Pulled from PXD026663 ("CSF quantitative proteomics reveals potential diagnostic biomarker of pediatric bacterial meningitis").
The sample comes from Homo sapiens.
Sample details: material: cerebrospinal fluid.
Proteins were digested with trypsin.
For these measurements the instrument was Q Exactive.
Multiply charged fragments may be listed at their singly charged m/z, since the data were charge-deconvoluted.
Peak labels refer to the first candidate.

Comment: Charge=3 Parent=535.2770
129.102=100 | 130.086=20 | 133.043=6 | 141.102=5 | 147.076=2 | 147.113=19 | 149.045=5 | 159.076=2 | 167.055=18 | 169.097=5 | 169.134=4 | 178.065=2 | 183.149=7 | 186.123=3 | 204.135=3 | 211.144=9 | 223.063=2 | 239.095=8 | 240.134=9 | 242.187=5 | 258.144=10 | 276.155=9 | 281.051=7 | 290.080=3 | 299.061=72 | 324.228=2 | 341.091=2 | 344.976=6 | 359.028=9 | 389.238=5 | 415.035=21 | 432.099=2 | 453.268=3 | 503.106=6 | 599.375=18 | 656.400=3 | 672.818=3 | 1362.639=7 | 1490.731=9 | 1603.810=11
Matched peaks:
| m/z | ion |
|---|---|
| 147.113 | y1 |
| 276.155 | y2 |
| 389.238 | y3 |
| 599.375 | y5 |
| 1362.639 | y10 |
| 1490.731 | y11 |
| 242.187 | b2 |
| 129.102 | y1-H2O |
| 130.086 | y1-NH3 |
| 258.144 | y2-H2O |
| 672.818 | y10-H2O 2+ |
| 1603.810 | parent |
| 324.228 | int(PLL) |
| 453.268 | int(PLLE) |
| 133.043 | imm C(cam) |
Likeliest peptide: LKEC[Carbamidomethyl]C[Carbamidomethyl]EK[Carbamidomethyl]PLLEK
Assignment confidence: 0.30
Alternative assignments: LKEC[Carbamidomethyl]C[Carbamidomethyl]E[Carbamidomethyl]KPLLEK (0.20); LKE[Carbamidomethyl]C[Carbamidomethyl]C[Carbamidomethyl]EKPLLEK (0.20); none of these (0.30)
Too few site-determining ions to place the modification firmly.
Neutral mass: 1602.809 Da